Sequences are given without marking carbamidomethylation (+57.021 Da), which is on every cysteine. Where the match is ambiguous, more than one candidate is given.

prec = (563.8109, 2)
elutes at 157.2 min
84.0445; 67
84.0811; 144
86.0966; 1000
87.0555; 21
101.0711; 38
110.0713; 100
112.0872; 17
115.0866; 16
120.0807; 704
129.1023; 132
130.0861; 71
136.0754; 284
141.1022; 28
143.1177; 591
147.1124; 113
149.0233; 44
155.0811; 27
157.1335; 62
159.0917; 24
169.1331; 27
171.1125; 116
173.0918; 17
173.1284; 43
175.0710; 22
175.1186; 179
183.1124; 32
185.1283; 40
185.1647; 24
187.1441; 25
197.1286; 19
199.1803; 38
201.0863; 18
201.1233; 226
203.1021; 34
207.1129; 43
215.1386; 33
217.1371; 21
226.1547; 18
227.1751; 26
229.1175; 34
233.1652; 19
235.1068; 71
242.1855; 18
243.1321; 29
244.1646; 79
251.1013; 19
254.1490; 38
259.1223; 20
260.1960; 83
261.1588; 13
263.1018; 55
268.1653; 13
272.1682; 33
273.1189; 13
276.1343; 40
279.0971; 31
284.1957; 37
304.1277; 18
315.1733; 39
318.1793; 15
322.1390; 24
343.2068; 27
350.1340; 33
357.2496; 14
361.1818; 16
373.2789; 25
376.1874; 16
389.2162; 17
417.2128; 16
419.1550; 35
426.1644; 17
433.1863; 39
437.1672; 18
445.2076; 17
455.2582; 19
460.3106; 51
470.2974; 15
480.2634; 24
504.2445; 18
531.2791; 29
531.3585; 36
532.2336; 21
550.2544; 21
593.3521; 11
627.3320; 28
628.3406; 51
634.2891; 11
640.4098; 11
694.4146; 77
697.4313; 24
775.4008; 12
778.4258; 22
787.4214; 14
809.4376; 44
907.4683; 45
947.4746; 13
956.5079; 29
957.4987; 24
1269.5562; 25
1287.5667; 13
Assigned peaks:
m/z 147.1124: y1 +K
m/z 260.1960: y2 +L
m/z 373.2789: y3 +L
m/z 460.3106: y4 +S
m/z 694.4146: y6 +YA
m/z 809.4376: y7 +D
m/z 956.5079: y8 +F
m/z 171.1125: b2 +GI
m/z 318.1793: b3 +F
m/z 129.1023: y1-H2O
m/z 130.0861: y1-NH3
m/z 242.1855: y2-H2O
m/z 143.1177: a2
m/z 173.1284: SL-CO internal
m/z 183.1124: SL-H2O internal
m/z 199.1803: LL-CO internal
m/z 201.1233: SL internal
m/z 207.1129: YA-CO internal
m/z 227.1751: LL internal
m/z 233.1652: IF-CO internal
m/z 235.1068: YA internal
m/z 251.1013: DY-CO internal
m/z 261.1588: IF internal
m/z 263.1018: FD internal
m/z 279.0971: DY internal
m/z 304.1277: YAS-H2O internal
m/z 322.1390: YAS internal
m/z 350.1340: DYA internal
m/z 376.1874: IFD internal
m/z 426.1644: FDY internal
m/z 437.1672: DYAS internal
m/z 84.0811: immonium K-NH3
m/z 86.0966: immonium L/I
m/z 120.0807: immonium F
m/z 136.0754: immonium Y
Best hit: GIFDYASLLK
Probability: 99%
Other contenders: none in contention
Modifications: none | Chemical formula: C54H83N11O15 | Monoisotopic mass: 1125.6070 Da | Error: +0.2 ppm | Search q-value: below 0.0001 | Protein match: Ubiquitin-conjugating enzyme E2 Z (G4V774) | Residues: 244-253 | Precursor neutral mass: 1125.607 Da

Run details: Species of origin: Schistosoma mansoni. Sample details: material: male posterior third (back end); time: adult, 45 days after mouse infection; sex: male. The proteins had been digested by trypsin.